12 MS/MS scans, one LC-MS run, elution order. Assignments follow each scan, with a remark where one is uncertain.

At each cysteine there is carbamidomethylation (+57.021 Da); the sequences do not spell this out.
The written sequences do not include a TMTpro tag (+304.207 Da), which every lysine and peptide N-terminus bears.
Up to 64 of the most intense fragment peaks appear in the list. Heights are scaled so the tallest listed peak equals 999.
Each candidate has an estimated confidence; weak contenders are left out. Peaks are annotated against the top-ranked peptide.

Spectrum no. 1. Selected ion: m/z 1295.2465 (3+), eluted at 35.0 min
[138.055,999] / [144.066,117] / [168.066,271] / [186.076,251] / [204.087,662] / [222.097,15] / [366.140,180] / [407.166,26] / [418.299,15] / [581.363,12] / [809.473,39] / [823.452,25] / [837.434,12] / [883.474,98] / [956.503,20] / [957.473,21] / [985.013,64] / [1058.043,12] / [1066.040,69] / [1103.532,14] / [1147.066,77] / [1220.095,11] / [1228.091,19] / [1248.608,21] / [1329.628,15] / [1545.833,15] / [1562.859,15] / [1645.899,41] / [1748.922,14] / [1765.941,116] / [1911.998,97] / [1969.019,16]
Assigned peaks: HexNAc fragment (138.055) | HexNAc fragment (144.066) | HexNAc-2H2O (168.066) | HexNAc-H2O (186.076) | HexNAc (204.087) | HexHexNAc (366.140) | b1 (418.299) | b2 (581.363) | b4 (809.473) | Y1(2+) (883.474) | Y1+Fuc(2+) (956.503) | Y2(2+) (985.013) | Y2+Fuc(2+) (1058.043) | Y3(2+) (1066.040) | Y4(2+) (1147.066) | Y5(2+) (1228.091) | Y0 (1562.859) | Y1 (1765.941) | Y1+Fuc (1911.998) | Y2 (1969.019)
Call: LYLDHNNLTR plus an N-glycan near 2321 Da; its composition is open 90%

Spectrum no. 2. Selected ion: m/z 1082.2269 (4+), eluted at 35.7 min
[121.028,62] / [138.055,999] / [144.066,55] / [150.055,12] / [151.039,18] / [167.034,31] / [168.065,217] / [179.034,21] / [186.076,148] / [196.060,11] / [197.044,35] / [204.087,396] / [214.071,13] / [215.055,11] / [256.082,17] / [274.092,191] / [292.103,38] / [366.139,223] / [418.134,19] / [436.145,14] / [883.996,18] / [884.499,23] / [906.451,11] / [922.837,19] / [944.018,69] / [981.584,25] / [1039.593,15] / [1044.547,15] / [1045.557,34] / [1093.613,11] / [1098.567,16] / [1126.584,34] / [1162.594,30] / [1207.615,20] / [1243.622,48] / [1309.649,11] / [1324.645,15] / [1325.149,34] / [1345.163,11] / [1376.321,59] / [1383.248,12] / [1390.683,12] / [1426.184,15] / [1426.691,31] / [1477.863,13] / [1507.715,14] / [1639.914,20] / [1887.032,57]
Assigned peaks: no assignments
Call: unassigned

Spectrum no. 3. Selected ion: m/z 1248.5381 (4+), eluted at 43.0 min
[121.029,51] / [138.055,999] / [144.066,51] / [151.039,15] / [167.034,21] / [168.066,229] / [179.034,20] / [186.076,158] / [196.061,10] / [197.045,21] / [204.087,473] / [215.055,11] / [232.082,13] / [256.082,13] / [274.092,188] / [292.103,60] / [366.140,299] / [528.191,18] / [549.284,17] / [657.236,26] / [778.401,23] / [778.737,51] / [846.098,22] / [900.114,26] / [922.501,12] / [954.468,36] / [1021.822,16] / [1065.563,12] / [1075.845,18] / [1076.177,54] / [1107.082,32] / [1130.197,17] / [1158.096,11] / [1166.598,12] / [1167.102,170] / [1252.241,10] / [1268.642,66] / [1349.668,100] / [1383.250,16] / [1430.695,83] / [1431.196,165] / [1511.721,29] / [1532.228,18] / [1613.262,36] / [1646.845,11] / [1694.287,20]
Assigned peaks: no assignments
Call: unknown

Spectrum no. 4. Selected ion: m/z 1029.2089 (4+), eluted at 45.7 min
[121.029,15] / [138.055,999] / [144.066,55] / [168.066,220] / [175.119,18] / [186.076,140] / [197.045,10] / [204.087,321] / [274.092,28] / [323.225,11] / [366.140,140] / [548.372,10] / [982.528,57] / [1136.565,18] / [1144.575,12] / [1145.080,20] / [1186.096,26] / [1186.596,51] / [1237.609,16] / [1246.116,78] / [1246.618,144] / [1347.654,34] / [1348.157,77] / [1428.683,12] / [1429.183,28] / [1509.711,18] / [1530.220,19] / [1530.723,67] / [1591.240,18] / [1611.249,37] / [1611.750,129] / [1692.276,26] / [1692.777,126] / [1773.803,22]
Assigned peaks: no assignments
Call: unidentified

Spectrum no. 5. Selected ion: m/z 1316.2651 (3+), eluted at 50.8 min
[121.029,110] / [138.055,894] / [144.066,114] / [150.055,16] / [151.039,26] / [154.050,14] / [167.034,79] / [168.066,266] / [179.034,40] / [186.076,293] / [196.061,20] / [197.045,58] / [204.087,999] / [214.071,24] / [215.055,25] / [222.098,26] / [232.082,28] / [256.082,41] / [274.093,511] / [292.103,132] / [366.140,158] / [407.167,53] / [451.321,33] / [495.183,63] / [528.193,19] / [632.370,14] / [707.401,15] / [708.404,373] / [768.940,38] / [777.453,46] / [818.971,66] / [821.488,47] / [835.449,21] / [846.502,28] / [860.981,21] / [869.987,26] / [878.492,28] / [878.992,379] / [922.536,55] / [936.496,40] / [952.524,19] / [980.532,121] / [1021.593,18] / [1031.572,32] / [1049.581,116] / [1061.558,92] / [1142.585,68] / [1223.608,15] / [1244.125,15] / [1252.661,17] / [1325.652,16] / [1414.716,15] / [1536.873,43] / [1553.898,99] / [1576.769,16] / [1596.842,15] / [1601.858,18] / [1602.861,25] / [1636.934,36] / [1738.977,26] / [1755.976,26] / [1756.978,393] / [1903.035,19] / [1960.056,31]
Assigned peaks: HexNAc fragment (138.055) | HexNAc fragment (144.066) | HexNAc-2H2O (168.066) | HexNAc-H2O (186.076) | HexNAc (204.087) | NeuAc-H2O (274.093) | NeuAc (292.103) | HexHexNAc (366.140) | y1 (451.321) | Hex2HexNAc (528.193) | b4 (632.370) | y3 (708.404) | Y0(2+) (777.453) | y4 (821.488) | b6 (846.502) | Y1(2+) (878.992) | y5 (922.536) | Y2(2+) (980.532) | Y3(2+) (1061.558) | Y4(2+) (1142.585) | Y5(2+) (1223.608) | Y0 (1553.898) | Y1 (1756.978) | Y1+Fuc (1903.035) | Y2 (1960.056)
Call: GGN(+2391.86)VTLPCK at M+1 90%

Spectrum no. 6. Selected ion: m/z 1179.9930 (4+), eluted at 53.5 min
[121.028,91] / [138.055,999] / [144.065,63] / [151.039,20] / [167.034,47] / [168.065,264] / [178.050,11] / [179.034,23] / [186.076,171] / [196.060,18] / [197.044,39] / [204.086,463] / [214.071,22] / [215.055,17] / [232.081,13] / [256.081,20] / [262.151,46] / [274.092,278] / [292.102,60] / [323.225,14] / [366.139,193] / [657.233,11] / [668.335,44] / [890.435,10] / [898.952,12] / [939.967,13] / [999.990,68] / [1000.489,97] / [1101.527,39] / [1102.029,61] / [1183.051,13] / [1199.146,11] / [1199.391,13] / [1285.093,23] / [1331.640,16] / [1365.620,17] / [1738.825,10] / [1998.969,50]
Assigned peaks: no assignments
Call: no confident match

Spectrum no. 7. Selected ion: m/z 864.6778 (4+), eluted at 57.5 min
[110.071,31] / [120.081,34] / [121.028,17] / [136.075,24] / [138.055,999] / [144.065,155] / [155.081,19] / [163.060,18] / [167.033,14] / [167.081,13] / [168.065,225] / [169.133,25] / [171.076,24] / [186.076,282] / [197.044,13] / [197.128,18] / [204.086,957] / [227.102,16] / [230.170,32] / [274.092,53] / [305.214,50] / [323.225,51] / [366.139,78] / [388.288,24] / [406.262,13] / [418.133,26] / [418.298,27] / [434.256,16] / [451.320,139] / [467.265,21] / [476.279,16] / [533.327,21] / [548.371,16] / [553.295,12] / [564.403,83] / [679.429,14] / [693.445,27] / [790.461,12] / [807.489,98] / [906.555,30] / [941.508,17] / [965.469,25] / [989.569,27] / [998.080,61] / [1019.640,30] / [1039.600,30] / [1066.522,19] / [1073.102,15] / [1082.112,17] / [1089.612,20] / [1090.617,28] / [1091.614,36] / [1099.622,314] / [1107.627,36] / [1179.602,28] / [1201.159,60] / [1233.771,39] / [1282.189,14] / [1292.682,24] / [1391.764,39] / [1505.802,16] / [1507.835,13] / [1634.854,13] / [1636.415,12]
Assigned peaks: HexNAc fragment (138.055) | HexNAc fragment (144.065) | HexNAc-2H2O (168.065) | HexNAc-H2O (186.076) | HexNAc (204.086) | whole tag (305.214) | HexHexNAc (366.139) | a1 (406.262) | b1 (434.256) | y1 (451.320) | b2 (533.327) | y2 (564.403) | y3 (693.445) | y4-NH3 (790.461) | y4 (807.489) | y5 (906.555) | Y0(2+) (998.080) | y6 (1019.640) | b7 (1089.612) | Y1(2+) (1099.622) | Y2(2+) (1201.159) | y8 (1233.771) | Y3(2+) (1282.189)
Call: EVN(+1460.53)DTLLVNELK 90%

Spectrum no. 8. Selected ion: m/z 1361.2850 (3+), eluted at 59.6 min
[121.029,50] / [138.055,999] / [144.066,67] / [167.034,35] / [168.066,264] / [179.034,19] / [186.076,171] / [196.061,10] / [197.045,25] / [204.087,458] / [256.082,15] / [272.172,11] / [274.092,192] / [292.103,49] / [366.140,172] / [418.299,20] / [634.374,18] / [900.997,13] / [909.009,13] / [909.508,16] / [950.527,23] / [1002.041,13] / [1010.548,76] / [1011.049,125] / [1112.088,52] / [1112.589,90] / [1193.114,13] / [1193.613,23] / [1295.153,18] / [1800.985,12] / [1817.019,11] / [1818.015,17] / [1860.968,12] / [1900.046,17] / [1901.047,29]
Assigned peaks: HexNAc fragment (138.055) | HexNAc fragment (144.066) | HexNAc-2H2O (168.066) | HexNAc-H2O (186.076) | HexNAc (204.087) | y2 (272.172) | HexHexNAc (366.140) | b1 (418.299) | b3 (634.374) | Y0(2+) (909.009) | Y0(2+) isotope (909.508) | Y1(2+) (1010.548) | Y1(2+) isotope (1011.049) | Y2(2+) (1112.088) | Y2(2+) isotope (1112.589) | Y3(2+) (1193.114) | Y3(2+) isotope (1193.613) | Y0 (1817.019) | Y0 isotope (1818.015)
Call: ITDIENGSLANIPR plus an N-glycan near 2264 Da; its composition is open, taking the precursor as the M+1 isotope peak 90%

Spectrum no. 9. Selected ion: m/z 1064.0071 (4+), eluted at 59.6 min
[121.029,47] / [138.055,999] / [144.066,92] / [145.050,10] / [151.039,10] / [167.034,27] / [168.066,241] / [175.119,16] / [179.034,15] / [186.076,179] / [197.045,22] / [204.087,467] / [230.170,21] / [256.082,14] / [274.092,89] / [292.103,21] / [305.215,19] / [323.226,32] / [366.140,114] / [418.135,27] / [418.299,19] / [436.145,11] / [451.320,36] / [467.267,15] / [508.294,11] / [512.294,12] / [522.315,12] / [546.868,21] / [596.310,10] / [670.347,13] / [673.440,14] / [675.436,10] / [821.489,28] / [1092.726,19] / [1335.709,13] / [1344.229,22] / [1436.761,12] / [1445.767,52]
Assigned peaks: no assignments
Call: unassigned

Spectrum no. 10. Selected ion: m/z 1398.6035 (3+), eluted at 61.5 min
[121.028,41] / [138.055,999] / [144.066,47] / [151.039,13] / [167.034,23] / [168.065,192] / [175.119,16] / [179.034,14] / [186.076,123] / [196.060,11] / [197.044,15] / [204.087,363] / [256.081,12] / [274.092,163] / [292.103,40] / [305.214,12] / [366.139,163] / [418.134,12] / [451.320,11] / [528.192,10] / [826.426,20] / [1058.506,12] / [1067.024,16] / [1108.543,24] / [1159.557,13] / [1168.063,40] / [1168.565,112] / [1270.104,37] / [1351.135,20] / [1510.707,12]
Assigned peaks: no assignments
Call: unassigned

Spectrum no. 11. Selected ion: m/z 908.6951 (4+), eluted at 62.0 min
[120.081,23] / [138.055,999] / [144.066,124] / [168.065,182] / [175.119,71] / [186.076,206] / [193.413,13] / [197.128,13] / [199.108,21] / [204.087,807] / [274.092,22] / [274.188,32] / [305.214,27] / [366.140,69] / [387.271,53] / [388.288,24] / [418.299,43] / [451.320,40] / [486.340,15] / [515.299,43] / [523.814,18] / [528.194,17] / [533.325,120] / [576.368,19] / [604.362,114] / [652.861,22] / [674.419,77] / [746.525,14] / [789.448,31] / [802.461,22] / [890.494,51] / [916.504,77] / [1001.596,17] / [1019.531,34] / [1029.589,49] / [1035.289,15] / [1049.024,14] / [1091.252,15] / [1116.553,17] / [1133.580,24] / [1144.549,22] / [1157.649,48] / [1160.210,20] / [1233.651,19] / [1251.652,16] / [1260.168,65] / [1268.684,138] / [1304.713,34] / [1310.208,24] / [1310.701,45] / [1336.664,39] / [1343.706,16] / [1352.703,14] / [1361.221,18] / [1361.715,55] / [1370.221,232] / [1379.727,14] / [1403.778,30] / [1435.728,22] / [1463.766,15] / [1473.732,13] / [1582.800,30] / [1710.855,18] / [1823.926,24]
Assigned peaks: F immonium (120.081) | HexNAc fragment (138.055) | HexNAc fragment (144.066) | HexNAc-2H2O (168.065) | y1 (175.119) | HexNAc-H2O (186.076) | PT internal (199.108) | HexNAc (204.087) | y2 (274.188) | whole tag (305.214) | HexHexNAc (366.140) | y3 (387.271) | b1 (418.299) | y4 (486.340) | Hex2HexNAc (528.194) | b2 (533.325) | a3 (576.368) | b3 (604.362) | y6 (674.419) | y7 (789.448) | b5 (802.461) | y8 (890.494) | b6 (916.504) | a7 (1001.596) | y9 (1019.531) | b7 (1029.589) | y10-NH3 (1116.553) | y10 (1133.580) | b8 (1157.649) | Y0(2+) (1268.684) | b9 (1304.713) | y12-H2O (1361.715) | Y1(2+) (1370.221) | y12 (1379.727) | b10 (1403.778)
Call: LDAPTNLQFVN(+1095.40)ETDSTVLVR 90%

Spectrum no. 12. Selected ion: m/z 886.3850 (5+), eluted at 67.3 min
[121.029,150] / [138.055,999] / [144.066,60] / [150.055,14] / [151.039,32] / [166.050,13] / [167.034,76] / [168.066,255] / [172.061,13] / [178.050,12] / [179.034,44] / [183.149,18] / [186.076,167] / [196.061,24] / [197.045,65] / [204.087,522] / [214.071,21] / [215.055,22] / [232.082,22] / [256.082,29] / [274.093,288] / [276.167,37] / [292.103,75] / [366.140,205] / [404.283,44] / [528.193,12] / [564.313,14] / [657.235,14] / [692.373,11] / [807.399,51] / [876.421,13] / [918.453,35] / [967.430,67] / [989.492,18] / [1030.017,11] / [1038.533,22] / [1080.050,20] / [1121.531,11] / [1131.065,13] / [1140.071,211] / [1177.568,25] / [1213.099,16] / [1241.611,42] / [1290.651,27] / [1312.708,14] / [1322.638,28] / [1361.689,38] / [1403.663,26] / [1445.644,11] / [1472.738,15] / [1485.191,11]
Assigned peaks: HexNAc fragment (138.055) | HexNAc fragment (144.066) | HexNAc-2H2O (168.066) | HexNAc-H2O (186.076) | HexNAc (204.087) | NeuAc-H2O (274.093) | y2 (276.167) | NeuAc (292.103) | HexHexNAc (366.140) | b1 (404.283) | Hex2HexNAc (528.193) | b2 (564.313) | HexHexNAcNeuAc (657.235) | b3 (692.373) | b4 (807.399) | b5 (967.430) | Y0(2+) (1038.533) | Y1(2+) (1140.071) | b7 (1177.568) | Y1+Fuc(2+) (1213.099) | Y2(2+) (1241.611) | b8 (1290.651) | Y3(2+) (1322.638) | b9 (1361.689) | Y4(2+) (1403.663)
Call: VCQDCPLLAPLN(+2350.83)DTR at M+1 90%

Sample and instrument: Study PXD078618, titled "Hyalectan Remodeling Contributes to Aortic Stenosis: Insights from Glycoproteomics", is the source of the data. The sample was sourced from Homo sapiens. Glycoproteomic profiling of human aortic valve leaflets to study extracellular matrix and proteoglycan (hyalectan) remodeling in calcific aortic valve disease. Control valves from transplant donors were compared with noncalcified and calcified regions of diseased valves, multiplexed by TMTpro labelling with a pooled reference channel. The sample: material: aortic valve leaflet; extract: guanidine HCl extract, glycopeptide enriched (HILIC-Z); multiplexed groups: control valve, noncalcified and calcified regions of diseased valve, pooled reference. Proteolysis: trypsin. How were the spectra acquired? On Orbitrap Ascend, using HCD.